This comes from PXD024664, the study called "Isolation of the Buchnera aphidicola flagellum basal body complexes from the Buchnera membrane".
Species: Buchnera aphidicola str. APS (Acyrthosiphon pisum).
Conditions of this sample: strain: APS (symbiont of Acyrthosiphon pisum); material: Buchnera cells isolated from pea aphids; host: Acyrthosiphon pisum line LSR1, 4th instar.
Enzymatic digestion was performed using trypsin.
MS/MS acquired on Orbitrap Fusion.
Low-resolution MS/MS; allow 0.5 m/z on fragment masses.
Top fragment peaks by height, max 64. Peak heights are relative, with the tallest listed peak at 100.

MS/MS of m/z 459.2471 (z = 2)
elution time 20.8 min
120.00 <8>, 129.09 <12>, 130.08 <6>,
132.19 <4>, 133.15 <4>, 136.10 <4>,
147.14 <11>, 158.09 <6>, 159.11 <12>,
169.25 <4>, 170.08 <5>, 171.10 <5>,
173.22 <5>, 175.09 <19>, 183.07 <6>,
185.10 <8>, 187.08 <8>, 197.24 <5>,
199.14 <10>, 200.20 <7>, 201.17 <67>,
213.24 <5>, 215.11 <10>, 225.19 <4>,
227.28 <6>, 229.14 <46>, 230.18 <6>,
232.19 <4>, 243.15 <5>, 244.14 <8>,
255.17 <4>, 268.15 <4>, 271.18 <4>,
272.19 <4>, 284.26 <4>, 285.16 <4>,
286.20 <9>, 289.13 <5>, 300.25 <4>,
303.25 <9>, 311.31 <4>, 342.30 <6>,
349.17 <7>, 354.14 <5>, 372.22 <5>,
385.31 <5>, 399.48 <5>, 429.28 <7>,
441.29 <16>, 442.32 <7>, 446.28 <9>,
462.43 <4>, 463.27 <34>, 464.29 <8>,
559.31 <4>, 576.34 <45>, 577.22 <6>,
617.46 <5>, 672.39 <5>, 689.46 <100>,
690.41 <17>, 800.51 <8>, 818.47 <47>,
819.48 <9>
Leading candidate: VELLC[+57.0215]QR
Chance of being right: 99%
Mods: carbamidomethylation on C5; Calculated mass: 916.4800 Da; Bond coverage: 6 of 6; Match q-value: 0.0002; Neutral mass: 916.480 Da
Peaks accounted for: 175.09 y1, 303.25 y2, 463.27 y3, 576.34 y4, 689.46 y5, 818.47 y6, 229.14 b2, 342.30 b3, 158.09 y1-NH3, 286.20 y2-NH3, 446.28 y3-NH3, 559.31 y4-NH3, 672.39 y5-NH3, 800.51 y6-H2O, 201.17 a2, 464.29 y3 13C, 577.22 y4 13C, 690.41 y5 13C, 819.48 y6 13C